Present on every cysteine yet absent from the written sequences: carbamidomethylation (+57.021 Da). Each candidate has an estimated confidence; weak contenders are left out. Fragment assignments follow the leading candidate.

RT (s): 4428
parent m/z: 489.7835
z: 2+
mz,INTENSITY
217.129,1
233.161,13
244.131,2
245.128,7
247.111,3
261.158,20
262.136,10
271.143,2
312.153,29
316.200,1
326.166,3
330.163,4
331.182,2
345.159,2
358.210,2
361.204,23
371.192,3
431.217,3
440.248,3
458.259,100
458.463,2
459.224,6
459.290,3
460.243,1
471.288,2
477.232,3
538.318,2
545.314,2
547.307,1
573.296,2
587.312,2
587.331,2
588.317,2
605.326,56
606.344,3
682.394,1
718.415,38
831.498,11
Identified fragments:
262.136 → y2
361.204 → y3
458.259 → y4
605.326 → y5
718.415 → y6
831.498 → y7
261.158 → b2
244.131 → y2-H2O
440.248 → y4-H2O
587.312 → y5-H2O
233.161 → a2
245.128 → int FP
312.153 → int PVD
358.210 → int LFP
459.224 → int FPVD
Proposed sequence: FLLFPVDK
P(correct): 0.99
Calculated mass: 977.5586 Da; Cleavages seen: 6 of 7; Source protein: Galectin-3-binding protein A-like (LOC113047550, A0A6P6JXY7); Residues: 392-399; Precursor neutral mass: 977.552 Da; Order not shown by the fragments: D7-K8

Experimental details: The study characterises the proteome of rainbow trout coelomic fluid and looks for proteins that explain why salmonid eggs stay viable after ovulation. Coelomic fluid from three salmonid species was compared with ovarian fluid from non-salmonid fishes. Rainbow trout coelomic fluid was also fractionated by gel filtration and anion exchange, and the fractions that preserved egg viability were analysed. Proteins were digested with trypsin. MS instrument: timsTOF Pro.